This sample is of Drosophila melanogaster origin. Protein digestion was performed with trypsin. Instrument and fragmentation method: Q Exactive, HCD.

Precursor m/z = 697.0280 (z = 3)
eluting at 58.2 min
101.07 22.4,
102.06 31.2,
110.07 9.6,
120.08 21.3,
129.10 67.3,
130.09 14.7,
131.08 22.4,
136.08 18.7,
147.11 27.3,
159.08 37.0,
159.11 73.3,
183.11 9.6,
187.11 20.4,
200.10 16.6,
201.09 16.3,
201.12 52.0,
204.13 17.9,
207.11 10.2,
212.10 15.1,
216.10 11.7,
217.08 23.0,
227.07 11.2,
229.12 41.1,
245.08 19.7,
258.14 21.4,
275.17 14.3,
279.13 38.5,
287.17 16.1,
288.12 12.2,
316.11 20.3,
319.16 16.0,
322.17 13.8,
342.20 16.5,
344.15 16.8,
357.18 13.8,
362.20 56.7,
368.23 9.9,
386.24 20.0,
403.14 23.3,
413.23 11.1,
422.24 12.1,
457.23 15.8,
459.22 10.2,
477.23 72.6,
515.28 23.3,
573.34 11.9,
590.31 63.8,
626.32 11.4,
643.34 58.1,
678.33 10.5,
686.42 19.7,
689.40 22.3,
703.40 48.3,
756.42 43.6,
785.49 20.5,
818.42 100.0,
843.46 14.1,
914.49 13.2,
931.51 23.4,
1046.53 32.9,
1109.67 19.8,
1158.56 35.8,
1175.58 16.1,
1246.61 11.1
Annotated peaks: 101.07 Q immonium | 102.06 E immonium | 129.10 y1-H2O+ | 130.09 y1-NH3+ | 131.08 a2+ | 147.11 y1+ | 159.08 b2+ | 183.11 int IS-H2O | 201.09 int AE | 201.12 int IS | 216.10 int SQ | 217.08 int ED-CO | 227.07 int ED-H2O | 229.12 int VE | 245.08 int ED | 258.14 b5++ | 275.17 y2+ | 287.17 b3+ | 288.12 int SAE | 316.11 int AED | 322.17 b6++ | 342.20 int IDL | 344.15 int DID | 357.18 int VEQ | 362.20 y3+ | 368.23 b4-H2O+ | 386.24 b4+ | 403.14 int SAED | 413.23 b8-H2O++ | 422.24 b8++ | 457.23 int DIDL | 459.22 y4-H2O+ | 477.23 y4+ | 515.28 b5+ | 590.31 y5+ | 626.32 b6-NH3+ | 643.34 b6+ | 703.40 y6+ | 756.42 b7+ | 818.42 y7+ | 843.46 b8+ | 914.49 b9+ | 931.51 y8+ | 1046.53 y9+ | 1158.56 b11+ | 1175.58 y10+ | 1246.61 y11+
Likeliest peptide: TGKVEQISAEDIDLIN[Deamidated]SQK
How sure: 99%
Other candidates: n/a
Elemental formula: C88H149N23O35
Calculated mass: 2088.0586 Da
Error: +1.7 ppm
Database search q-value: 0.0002
From protein: FACT complex subunit Ssrp1 (Ssrp, Q05344)
Location: 37-55
Order not fixed by the main ion series: T1-G2